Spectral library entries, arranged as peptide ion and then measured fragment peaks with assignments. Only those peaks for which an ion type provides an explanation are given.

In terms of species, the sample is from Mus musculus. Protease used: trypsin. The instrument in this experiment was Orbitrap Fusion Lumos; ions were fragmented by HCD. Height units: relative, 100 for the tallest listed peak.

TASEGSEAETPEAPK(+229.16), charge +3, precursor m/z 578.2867
<peaks>
145.097 12% a2
173.092 9% b2
189.087 3% int(SE-CO)
199.071 3% int(SE-H2O)
199.108 16% int(TP)
201.087 6% int(EA)
217.082 5% int(SE)
227.102 27% int(PE)
230.170 14% intact tag
237.167 22% y2²⁺
256.092 3% int(SEG-H2O)
274.103 4% int(SEG)
288.119 3% int(ASE)
298.139 12% int(PEA)
302.134 3% int(AET)
376.276 46% y1
385.733 5% y5²⁺
473.328 100% y2
544.366 31% y3
644.252 4% b7-H2O
655.396 7% y4-H2O
673.408 14% y4
715.289 5% b8-H2O
733.298 3% b8
770.460 26% y5
</peaks>
ID confidence: 0.99

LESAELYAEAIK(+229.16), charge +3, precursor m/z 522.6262
<peaks>
136.076 44% Imm-Y
159.076 6% int(SA)
173.092 6% int(AE-CO)
201.087 15% int(AE)
207.113 4% int(YA-CO)
215.139 16% a2
230.170 12% intact tag
235.107 3% int(YA)
243.134 14% b2
245.183 3% y2²⁺
249.159 3% int(LY-CO)
270.108 6% int(ESA-H2O)
272.124 3% int(AEA)
277.154 4% int(LY)
288.119 12% int(ESA)
314.171 5% int(AEL)
330.166 3% b3
364.150 3% int(YAE)
376.276 100% y1
383.192 7% b4-H2O
401.203 8% b4
406.197 3% int(ELY)
417.162 3% int(ESAE)
489.360 47% y2
512.235 5% b5-H2O
530.245 7% b5
560.397 35% y3
643.330 6% b6
671.428 5% y4-H2O
689.439 15% y4
760.476 10% y5
</peaks>
ID confidence: 0.99

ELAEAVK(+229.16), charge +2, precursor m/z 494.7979
<peaks>
157.133 2% int(LA-CO)
173.092 11% int(AE-CO)
183.076 2% int(AE-H2O)
185.128 4% int(LA)
201.087 33% int(AE)
215.139 72% a2
225.123 9% b2-H2O
230.170 19% intact tag
243.134 23% b2
272.124 12% int(AEA)
296.161 10% b3-H2O
314.171 7% b3
359.249 2% y1-NH3
376.276 100% y1
425.203 4% b4-H2O
443.213 1% b4
475.344 68% y2
546.382 90% y3
657.413 14% y4-H2O
675.424 39% y4
746.461 45% y5
</peaks>
ID confidence: 0.95